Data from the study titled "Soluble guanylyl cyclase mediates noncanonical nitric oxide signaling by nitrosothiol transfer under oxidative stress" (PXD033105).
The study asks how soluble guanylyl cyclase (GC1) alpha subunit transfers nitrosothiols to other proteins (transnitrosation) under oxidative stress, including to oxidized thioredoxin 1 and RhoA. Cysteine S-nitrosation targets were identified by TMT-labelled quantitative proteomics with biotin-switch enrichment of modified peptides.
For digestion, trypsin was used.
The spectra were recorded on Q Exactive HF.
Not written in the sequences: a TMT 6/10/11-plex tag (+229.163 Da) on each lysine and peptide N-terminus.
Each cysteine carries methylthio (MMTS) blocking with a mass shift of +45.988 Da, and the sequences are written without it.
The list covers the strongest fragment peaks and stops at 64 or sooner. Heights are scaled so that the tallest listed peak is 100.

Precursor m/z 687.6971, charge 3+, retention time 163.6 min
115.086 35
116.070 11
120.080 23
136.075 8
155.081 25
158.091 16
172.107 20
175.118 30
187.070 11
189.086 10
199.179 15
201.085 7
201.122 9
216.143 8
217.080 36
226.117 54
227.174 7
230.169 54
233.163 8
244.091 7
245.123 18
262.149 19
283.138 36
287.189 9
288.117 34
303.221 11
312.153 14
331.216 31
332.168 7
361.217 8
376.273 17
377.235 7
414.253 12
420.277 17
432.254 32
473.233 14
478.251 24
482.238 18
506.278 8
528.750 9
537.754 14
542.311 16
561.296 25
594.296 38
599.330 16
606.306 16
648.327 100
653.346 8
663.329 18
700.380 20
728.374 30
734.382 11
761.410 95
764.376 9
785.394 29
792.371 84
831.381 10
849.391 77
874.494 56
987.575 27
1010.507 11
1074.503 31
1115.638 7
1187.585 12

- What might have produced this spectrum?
  * TM(ox)QGEGPQLLLSEAVSR (confidence 0.99)

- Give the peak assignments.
  y6	648.327
y7	761.410
b5	792.371
b6	849.391
y8	874.494
int. PQ	226.117
intact tag	230.169
int. SE	217.080
int. GPQ	283.138
int. SEA	288.117
y4	432.254
b1	331.216
b8	1074.503
b5-CH4SO	728.374
y1	175.118
b6-CH4SO	785.394
y9	987.575
int. GP	155.081
y5	561.296
b2	478.251
y3-H2O++	172.107
y2	262.149
y2-NH3	245.123
b4	663.329
b3	606.306
b3-CH4SO	542.311
y1-NH3	158.091
b4-CH4SO	599.330
int. LL-CO	199.179
b2-CH4SO	414.253
b9	1187.585
b8-CH4SO	1010.507
a1	303.221
int. GE	187.070
int. SE-CO	189.086
b6-H2O	831.381
int. LS	201.122
a5	764.376
y3	361.217
int. GEG	244.091
y10	1115.638
int. EA	201.085
int. LL	227.174

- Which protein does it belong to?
  Large proline-rich protein BAG6 (Bag6, Q9Z1R2, Mus musculus), residues 1075 to 1091; the same sequence is also encoded elsewhere (other genes: 2).

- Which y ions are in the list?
  y1, y2, y3, y4, y5, y6, y7, y8, y9 and y10.

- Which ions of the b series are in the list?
  b1, b2, b3, b4, b5, b6, b8 and b9.